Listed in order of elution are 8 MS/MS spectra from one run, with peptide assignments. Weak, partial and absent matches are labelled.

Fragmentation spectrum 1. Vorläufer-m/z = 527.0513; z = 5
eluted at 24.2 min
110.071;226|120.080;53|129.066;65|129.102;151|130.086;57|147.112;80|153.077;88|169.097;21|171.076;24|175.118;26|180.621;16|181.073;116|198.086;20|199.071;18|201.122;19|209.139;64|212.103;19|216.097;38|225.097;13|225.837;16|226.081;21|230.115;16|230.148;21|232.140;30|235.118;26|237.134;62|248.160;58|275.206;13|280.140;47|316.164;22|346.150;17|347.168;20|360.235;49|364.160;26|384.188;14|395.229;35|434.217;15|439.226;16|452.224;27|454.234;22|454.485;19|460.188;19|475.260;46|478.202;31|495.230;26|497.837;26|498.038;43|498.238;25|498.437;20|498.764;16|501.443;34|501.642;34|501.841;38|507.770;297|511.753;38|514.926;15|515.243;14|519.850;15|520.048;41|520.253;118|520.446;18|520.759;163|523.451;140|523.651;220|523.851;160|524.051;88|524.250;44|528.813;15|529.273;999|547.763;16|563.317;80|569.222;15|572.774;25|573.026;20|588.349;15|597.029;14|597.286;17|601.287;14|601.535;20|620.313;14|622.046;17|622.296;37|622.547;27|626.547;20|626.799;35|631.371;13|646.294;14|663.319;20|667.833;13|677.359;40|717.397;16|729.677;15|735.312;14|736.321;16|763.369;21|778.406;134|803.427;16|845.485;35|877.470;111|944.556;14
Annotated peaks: 147.112 y1; 360.235 y3; 180.621 y3 2+; 475.260 y4; 588.349 y5; 845.485 y8; 944.556 y9; 729.677 y20 3+; 763.369 y21 3+; 501.443 y23 5+; 129.066 b2; 230.115 b3; 129.102 y1-H2O; 130.086 y1-NH3; 212.103 b3-H2O; 523.451 parent-H2O 5+; 523.651 parent-NH3 5+; 110.071 imm H; 501.642 y23 5+ isotope; 501.841 y23 5+ 2nd isotope; 523.851 parent-NH3 5+ isotope; 524.051 parent-NH3 5+ 2nd isotope; 524.250 parent-NH3 5+ 3rd isotope
Proposed sequence: GATNTSNGDTKENEMHVGSLLN[+0.9840]GRK
Match confidence: highly likely

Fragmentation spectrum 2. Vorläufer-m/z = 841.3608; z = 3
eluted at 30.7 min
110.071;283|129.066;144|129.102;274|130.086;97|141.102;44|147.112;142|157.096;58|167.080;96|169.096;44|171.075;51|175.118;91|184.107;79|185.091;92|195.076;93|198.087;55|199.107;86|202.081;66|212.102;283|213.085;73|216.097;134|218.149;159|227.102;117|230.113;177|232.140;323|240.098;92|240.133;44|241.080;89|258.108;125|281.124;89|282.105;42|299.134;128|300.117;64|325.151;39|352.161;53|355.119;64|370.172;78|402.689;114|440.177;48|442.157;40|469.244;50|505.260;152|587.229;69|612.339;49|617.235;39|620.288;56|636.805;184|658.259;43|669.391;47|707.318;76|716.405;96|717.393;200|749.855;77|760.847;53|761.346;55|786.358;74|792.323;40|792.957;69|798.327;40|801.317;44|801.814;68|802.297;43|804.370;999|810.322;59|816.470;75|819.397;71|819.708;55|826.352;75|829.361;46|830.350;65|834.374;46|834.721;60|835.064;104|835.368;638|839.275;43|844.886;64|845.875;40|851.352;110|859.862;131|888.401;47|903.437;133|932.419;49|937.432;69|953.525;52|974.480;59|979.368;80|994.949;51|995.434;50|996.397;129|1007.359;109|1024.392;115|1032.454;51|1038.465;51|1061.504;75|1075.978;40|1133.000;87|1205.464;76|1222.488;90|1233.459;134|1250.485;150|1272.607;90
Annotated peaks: 147.112 y1; 218.149 y2; 505.260 y5; 620.288 y6; 707.318 y7; 804.370 y8; 402.689 y8 2+; 903.437 y9; 974.480 y10; 1061.504 y11; 1272.607 y13; 636.805 y13 2+; 760.847 y15 2+; 844.886 y17 2+; 888.401 y18 2+; 1032.454 y21 2+; 1075.978 y22 2+; 1133.000 y23 2+; 258.108 b2; 1250.485 b12; 129.102 y1-H2O; 130.086 y1-NH3; 786.358 y8-H2O; 240.098 b2-H2O; 241.080 b2-NH3; 355.119 b3-NH3; 442.157 b4-NH3; 1233.459 b12-NH3; 230.113 a2; 1222.488 a12; 835.368 parent-H2O 3+; 141.102 PA-CO internal; 157.096 SP-CO internal; 167.080 SP-H2O internal; 169.096 PA internal; 184.107 PN-CO internal; 185.091 SP internal; 202.081 NS internal; 212.102 PN internal; 281.124 PNS-H2O internal; 282.105 PSD-H2O internal; 299.134 PNS internal; 300.117 PSD internal; 370.172 PNSA internal; 587.229 PSDGTE internal; 761.346 y15 2+ isotope
Proposed sequence: QENSSNSSPAPEPNSAVPSDGTEAK and a sodium ion in place of a proton (+21.982 Da), position not fixed by the fragments
Match confidence: highly likely

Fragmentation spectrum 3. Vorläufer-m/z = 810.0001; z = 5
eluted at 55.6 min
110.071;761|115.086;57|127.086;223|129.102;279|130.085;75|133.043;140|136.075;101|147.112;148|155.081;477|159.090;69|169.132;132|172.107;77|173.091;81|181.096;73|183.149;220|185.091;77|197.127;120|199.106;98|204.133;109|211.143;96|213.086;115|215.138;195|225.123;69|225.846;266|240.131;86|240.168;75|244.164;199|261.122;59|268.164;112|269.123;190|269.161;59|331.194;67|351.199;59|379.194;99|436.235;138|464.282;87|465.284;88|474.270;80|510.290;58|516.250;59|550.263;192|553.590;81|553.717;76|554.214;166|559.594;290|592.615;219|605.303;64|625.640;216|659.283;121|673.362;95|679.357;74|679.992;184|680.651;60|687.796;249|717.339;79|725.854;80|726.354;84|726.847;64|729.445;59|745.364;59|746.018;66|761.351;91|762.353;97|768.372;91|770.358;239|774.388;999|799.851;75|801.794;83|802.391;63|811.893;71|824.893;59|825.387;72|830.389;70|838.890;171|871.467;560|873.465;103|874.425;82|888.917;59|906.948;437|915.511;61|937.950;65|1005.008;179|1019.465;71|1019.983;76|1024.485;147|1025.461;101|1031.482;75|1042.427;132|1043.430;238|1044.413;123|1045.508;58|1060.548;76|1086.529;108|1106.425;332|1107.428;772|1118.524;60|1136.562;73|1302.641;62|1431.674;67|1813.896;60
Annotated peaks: 147.112 y1; 474.270 y4; 729.445 y6; 915.511 y7; 1302.641 y10; 1431.674 y11; 906.948 y15 2+; 1005.008 y17 2+; 1086.529 y18 2+; 240.131 b4 2+; 679.357 b6; 1024.485 b9; 726.847 b13 2+; 770.358 b14 2+; 838.890 b15 2+; 559.594 b15 3+; 592.615 b16 3+; 937.950 b17 2+; 625.640 b17 3+; 679.992 b18 3+; 745.364 b20 3+; 129.102 y1-H2O; 130.085 y1-NH3; 261.122 y2-NH3; 761.351 b14-H2O 2+; 830.389 b15-NH3 2+; 269.123 PGN internal; 351.199 PVPG internal; 110.071 imm H; 136.075 imm Y; 159.090 imm W
Proposed sequence: RHQGTVTEDKN[+0.9840]NASHVVYPVPGNLEEEEWVRPVMK
Match confidence: about even
Alternatives: RHQGTVTEDKNN[+0.9840]ASHVVYPVPGNLEEEEWVRPVMK, less likely

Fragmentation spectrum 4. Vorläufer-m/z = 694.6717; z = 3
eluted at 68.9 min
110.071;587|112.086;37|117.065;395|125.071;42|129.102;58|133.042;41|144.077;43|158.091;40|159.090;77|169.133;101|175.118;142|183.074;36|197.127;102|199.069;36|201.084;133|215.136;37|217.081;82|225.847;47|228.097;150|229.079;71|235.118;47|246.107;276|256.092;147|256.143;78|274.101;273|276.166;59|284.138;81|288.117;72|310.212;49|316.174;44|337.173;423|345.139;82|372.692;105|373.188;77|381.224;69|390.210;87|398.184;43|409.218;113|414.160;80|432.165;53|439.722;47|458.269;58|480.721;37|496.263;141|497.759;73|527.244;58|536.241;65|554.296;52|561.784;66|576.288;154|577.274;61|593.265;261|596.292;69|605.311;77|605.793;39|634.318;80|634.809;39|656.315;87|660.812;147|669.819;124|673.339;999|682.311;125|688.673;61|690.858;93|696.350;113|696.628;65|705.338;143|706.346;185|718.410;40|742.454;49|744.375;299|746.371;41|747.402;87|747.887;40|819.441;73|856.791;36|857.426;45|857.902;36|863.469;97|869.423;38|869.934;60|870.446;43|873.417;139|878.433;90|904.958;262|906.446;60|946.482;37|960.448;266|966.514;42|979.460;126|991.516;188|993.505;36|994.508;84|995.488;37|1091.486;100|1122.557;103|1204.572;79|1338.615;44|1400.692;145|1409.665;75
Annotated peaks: 175.118 y1; 276.166 y2; 390.210 y3; 576.288 y4; 673.339 y5; 337.173 y5 2+; 744.375 y6; 372.692 y6 2+; 873.417 y7; 960.448 y8; 1091.486 y9; 1204.572 y10; 1400.692 y12; 904.958 y16 2+; 274.101 b2; 345.139 b3; 682.311 b6; 878.433 b8; 439.722 b8 2+; 991.516 b9; 496.263 b9 2+; 1122.557 b10; 561.784 b10 2+; 669.819 b12 2+; 1409.665 b13; 705.338 b13 2+; 158.091 y1-NH3; 656.315 y5-NH3; 256.092 b2-H2O; 414.160 b4-H2O; 527.244 b5-H2O; 596.292 b11-H2O 2+; 660.812 b12-H2O 2+; 117.065 a1; 246.107 a2; 688.673 parent-H2O 3+; 169.133 PV-CO internal; 183.074 EA-H2O internal; 197.127 PV internal; 199.069 SE-H2O internal; 201.084 EA internal; 217.081 SE internal; 235.118 HP internal; 256.143 PW-CO internal; 284.138 PW internal; 288.117 EAS internal; 310.212 PVL internal; 409.218 ASLH internal; 110.071 imm H; 112.086 imm R-NH3; 159.090 imm W
Proposed sequence: [+57.0215]-SEASLHPVLMSEAPWNTR
Match confidence: about even
Alternatives: SE[+57.0215]ASLHPVLMSEAPWNTR, less likely

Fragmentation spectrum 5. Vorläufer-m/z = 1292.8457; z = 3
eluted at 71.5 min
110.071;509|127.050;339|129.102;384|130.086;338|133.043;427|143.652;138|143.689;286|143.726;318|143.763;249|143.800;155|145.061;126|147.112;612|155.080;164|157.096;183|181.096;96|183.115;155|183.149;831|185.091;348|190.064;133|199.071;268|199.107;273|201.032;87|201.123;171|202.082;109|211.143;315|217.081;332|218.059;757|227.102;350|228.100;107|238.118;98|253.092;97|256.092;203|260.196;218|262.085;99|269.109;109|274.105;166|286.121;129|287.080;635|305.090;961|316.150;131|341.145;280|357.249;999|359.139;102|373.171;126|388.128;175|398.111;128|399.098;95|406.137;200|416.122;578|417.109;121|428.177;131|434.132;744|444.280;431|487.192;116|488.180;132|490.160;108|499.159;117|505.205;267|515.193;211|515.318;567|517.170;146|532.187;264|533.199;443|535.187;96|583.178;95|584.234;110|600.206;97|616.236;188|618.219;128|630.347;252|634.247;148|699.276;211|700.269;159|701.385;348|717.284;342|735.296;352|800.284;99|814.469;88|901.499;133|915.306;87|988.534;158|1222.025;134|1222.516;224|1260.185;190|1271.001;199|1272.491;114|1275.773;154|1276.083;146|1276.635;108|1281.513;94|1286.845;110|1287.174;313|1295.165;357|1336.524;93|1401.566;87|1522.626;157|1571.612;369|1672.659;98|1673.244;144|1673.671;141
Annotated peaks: 147.112 y1; 260.196 y2; 357.249 y3; 444.280 y4; 515.318 y5; 630.347 y6; 701.385 y7; 814.469 y8; 901.499 y9; 988.534 y10; 1271.001 y23 2+; 1401.566 y26 2+; 1571.612 y29 2+; 1672.659 y31 2+; 218.059 b2; 305.090 b3; 434.132 b4; 533.199 b5; 634.247 b6; 735.296 b7; 1336.524 b13; 129.102 y1-H2O; 130.086 y1-NH3; 1222.025 y23-H3PO4 2+; 1522.626 y29-H3PO4 2+; 287.080 b3-H2O; 416.122 b4-H2O; 515.193 b5-H2O; 616.236 b6-H2O; 717.284 b7-H2O; 133.043 a1; 190.064 a2; 406.137 a4; 505.205 a5; 1260.185 parent-H3PO4 3+; 1286.845 parent-H2O 3+; 1287.174 parent-NH3 3+; 127.050 GS-H2O internal; 145.061 GS internal; 155.080 PG internal; 157.096 SP-CO internal; 181.096 TP-H2O internal; 183.149 PI-CO internal; 185.091 SP internal; 199.071 SE-H2O internal; 199.107 TP internal; 201.123 VT internal; 202.082 NS internal; 211.143 PI internal; 217.081 SE internal; 227.102 PE internal; 253.092 HD internal; 256.092 GSE-H2O internal; 274.105 GSE internal; 286.121 PGM internal; 316.150 SEV internal; 341.145 PEN internal; 373.171 GSEV internal; 428.177 PENS internal; 499.159 DMHD internal; 532.187 PGMMD internal; 110.071 imm H; 1222.516 y23-H3PO4 2+ isotope
Proposed sequence: C[+57.0215]GSEVTTPENSSSPGMMDMHDDNS[+79.9663]NQSSIADASPIK
Match confidence: more likely than not
Alternatives: C[+57.0215]GSEVTTPENSSSPGMMDMHDDNSNQS[+79.9663]SIADASPIK, less likely; C[+57.0215]GSEVTTPENSSS[+79.9663]PGMMDMHDDNSNQSSIADASPIK, less likely

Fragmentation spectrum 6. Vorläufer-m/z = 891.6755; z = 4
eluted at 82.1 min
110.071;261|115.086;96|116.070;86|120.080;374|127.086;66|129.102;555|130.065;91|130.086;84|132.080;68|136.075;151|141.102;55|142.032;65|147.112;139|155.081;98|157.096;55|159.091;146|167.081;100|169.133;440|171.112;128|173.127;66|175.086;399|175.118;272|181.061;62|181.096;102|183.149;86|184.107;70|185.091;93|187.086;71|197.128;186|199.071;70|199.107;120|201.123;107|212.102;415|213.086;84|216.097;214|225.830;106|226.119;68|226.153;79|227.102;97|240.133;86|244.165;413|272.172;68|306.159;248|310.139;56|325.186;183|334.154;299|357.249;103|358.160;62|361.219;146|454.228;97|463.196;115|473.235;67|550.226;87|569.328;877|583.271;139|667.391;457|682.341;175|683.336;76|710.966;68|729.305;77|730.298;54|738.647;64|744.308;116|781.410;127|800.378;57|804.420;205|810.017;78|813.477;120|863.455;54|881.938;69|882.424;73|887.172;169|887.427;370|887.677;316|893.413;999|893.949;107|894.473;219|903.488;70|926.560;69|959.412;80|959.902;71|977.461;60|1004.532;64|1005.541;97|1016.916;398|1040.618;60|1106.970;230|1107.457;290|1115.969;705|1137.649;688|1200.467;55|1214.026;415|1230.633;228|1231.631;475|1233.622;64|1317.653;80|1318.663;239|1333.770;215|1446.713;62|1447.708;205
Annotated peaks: nothing assigned
Proposed sequence: no reliable match

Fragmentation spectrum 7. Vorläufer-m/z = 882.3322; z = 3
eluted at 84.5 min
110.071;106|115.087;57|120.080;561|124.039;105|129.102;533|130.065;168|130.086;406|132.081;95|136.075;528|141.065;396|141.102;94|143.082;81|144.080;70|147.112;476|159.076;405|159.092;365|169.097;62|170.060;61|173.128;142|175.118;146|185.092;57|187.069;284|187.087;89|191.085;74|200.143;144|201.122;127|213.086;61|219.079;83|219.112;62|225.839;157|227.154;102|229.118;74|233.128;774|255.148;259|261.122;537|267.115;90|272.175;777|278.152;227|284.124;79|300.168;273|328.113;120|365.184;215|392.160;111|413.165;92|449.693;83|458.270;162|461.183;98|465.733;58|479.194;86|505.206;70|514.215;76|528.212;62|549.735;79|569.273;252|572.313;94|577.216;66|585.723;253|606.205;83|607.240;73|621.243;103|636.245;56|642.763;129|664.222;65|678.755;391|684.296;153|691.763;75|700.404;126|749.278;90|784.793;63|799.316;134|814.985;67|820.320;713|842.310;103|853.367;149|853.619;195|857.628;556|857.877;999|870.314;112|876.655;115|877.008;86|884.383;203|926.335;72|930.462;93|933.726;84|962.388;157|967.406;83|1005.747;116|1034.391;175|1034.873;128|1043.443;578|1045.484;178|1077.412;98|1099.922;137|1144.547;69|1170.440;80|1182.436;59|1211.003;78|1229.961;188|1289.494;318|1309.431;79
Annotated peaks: 147.112 y1; 278.152 y2; 365.184 y3; 569.273 y5; 684.296 y6; 799.316 y7; 962.388 y8; 1077.412 y9; 1289.494 y11; 870.314 y15 2+; 1034.391 y18 2+; 1099.922 y19 2+; 1229.961 y21 2+; 187.069 b2; 284.124 b3; 129.102 y1-H2O; 130.086 y1-NH3; 261.122 y2-NH3; 636.245 y11-H2O 2+; 159.076 a2; 876.655 parent-NH3 3+; 328.113 DPD internal; 392.160 PYM internal; 479.194 PYMS internal; 606.205 PDDYD internal; 120.080 imm F; 136.075 imm Y
Proposed sequence: GEPYMSIQPAEDPDDYDDGFSMK with a calcium ion in place of two protons (+37.947 Da); the site is not settled
Match confidence: highly likely

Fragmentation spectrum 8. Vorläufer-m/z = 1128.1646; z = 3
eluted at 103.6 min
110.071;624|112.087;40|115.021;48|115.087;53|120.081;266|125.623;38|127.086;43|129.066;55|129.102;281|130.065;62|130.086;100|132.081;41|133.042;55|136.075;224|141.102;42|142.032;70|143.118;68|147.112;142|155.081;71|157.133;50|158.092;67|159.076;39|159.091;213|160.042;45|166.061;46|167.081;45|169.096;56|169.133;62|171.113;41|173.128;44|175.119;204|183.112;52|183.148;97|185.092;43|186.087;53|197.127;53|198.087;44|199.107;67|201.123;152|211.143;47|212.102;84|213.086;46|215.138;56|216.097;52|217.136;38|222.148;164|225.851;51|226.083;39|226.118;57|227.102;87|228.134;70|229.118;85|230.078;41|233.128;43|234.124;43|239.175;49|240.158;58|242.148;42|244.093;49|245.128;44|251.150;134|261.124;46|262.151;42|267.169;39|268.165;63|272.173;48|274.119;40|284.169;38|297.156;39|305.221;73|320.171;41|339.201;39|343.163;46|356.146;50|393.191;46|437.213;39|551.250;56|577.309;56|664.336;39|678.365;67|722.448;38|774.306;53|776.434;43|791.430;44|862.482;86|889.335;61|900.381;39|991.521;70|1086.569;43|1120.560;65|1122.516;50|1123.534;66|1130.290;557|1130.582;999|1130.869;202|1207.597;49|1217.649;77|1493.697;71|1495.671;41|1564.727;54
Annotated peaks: 175.119 y1; 262.151 y2; 393.191 y3; 577.309 y5; 678.365 y6; 791.430 y7; 862.482 y8; 991.521 y9; 1120.560 y10; 1207.597 y11; 1493.697 y14; 1564.727 y15; 251.150 b2; 774.306 b6; 889.335 b7; 1495.671 b29 2+; 158.092 y1-NH3; 245.128 y2-NH3; 320.171 b3-H3PO4; 198.087 GSA-H2O internal; 216.097 GSA internal; 230.078 GDG internal; 343.163 GDGL internal; 110.071 imm H; 112.087 imm R-NH3
Proposed sequence: LHS[+79.9663]QEVDLGSAQGDGLMAGNDSEEALTALMSR
Match confidence: highly likely

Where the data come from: Source organism: Homo sapiens. The sample: strain: Expi293F; material: purified recombinant PBAF complex bound to acetylated nucleosome; treatment: DSS cross-linking with ADP-BeF3. The proteins underwent trypsin digestion. Mass spectrometer Q Exactive, fragmentation HCD.